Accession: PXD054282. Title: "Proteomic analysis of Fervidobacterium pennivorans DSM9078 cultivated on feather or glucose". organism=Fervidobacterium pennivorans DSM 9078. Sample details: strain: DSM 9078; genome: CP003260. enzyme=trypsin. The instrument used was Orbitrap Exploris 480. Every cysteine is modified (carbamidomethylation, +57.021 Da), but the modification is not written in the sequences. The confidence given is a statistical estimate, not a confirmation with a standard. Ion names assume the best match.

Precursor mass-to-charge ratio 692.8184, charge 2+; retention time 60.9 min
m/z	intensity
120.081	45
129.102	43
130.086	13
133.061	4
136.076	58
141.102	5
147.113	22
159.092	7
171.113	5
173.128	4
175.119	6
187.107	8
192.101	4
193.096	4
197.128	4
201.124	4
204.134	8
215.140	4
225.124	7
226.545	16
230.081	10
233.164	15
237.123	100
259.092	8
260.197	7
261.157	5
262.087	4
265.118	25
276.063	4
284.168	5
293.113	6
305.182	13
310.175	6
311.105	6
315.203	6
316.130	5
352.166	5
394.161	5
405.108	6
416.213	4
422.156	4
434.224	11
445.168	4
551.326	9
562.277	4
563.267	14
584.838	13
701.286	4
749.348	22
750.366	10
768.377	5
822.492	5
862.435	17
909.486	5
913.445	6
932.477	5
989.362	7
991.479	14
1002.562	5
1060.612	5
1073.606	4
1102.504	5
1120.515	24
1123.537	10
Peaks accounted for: 147.113 y1 +K, 204.134 y2 +G, 305.182 y3 +T, 434.224 y4 +E, 563.267 y5 +E, 749.348 y6 +W, 862.435 y7 +L, 991.479 y8 +E, 1120.515 y9 +E, 265.118 b2 +TY, 394.161 b3 +E, 129.102 y1-18, 130.086 y1-17, 187.107 y2-17, 416.213 y4-18, 1102.504 y9-18, 237.123 a2, 259.092 int(EE), 293.113 int(YE), 316.130 int(WE), 422.156 int(YEE), 445.168 int(WEE), 136.076 imm(Y), 159.092 imm(W)
Likeliest peptide: TYEELWEETGK (prob. 0.99)
Formula: C62H89N13O23 | Calculated monoisotopic mass: 1383.6194 Da | Precursor error: +2.0 ppm | Matched intensity: 60% | Cleavages seen: 9 of 10 | Organism: Fervidobacterium pennivorans